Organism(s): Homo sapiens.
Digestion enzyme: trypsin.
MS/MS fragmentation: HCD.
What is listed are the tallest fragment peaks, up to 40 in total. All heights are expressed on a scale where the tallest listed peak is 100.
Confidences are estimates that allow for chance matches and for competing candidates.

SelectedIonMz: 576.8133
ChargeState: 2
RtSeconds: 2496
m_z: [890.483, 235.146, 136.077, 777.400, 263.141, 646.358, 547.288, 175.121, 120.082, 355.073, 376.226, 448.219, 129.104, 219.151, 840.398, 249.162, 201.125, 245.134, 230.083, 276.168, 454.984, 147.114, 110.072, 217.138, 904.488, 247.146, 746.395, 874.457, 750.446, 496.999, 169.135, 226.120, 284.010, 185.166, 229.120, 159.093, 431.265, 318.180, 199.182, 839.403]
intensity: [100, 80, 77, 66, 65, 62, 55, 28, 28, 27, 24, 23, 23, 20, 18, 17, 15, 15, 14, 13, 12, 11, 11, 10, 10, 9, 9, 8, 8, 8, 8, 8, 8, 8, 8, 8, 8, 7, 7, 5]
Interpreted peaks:
175.121 → y1
448.219 → y4
547.288 → y5
646.358 → y6
777.400 → y7
890.483 → y8
263.141 → b2
376.226 → b3
245.134 → b2-18
235.146 → a2
136.077 → immonium Y
Best candidate: YVLMVVASDR (99%)
Calculated mass: 1151.6009 Da
Matched intensity: 63%
Source protein: Protocadherin Fat 4 (FAT4, Q6V0I7)
Location: 1066-1075
Species: Homo sapiens
Measured neutral mass: 1151.612 Da
Order taken from the database: Y1-V2, A7-D9